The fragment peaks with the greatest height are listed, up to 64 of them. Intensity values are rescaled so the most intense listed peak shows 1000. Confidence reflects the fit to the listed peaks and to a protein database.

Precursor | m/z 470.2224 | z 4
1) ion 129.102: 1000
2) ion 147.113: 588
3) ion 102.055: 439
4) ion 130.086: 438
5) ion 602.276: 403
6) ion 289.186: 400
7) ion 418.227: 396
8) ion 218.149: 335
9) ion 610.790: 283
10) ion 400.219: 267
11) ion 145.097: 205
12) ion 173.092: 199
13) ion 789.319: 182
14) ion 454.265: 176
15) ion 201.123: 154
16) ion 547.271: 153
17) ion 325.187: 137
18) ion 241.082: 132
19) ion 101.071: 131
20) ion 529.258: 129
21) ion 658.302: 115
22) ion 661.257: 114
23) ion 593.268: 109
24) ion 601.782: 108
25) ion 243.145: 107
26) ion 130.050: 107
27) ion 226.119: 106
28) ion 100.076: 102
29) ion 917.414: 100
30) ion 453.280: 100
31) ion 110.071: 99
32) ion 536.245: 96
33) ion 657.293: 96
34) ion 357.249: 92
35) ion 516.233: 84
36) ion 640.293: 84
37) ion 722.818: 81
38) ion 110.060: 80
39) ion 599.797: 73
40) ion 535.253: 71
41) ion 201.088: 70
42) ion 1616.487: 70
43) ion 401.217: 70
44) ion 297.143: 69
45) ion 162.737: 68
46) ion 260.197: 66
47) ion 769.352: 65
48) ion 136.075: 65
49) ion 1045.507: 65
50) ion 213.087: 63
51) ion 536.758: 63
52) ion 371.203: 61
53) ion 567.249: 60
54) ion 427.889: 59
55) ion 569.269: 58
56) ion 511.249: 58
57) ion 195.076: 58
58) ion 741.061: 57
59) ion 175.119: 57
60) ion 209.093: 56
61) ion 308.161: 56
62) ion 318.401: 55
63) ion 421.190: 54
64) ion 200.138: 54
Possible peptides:
1. ATNKQMREEDQEEAAK - 0.90
Modifications: none | Elemental formula: C74H124N24O31S | Calculated mass: 1876.8585 Da | Explained intensity: 62% | Bond coverage: 7 of 15 | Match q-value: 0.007 | Protein match: Ribosome biogenesis regulatory protein homolog (RRS1, Q15050) | Protein positions: 287-302 | Protein's organism: Homo sapiens | Observed mass: 1876.860 Da
Annotated peaks:
101.071,imm(Q)
102.055,imm(E)
129.102,y1-H2O
130.086,y1-NH3
145.097,y3++
147.113,y1
173.092,b2
200.138,y2-H2O
201.088,internal-EA
201.123,y2-NH3
218.149,y2
243.145,internal-NK
289.186,y3
371.203,internal-NKQ
400.219,y4-H2O
418.227,y4
529.258,y5-H2O
536.245,b9-NH3++
547.271,y5
569.269,y14+++
593.268,b10-H2O++
602.276,b10++
658.302,y6-NH3

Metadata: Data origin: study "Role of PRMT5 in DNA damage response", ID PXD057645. Source species: Homo sapiens. enzyme=trypsin. MS2 spectra: HCD, acquired on Orbitrap Exploris 240.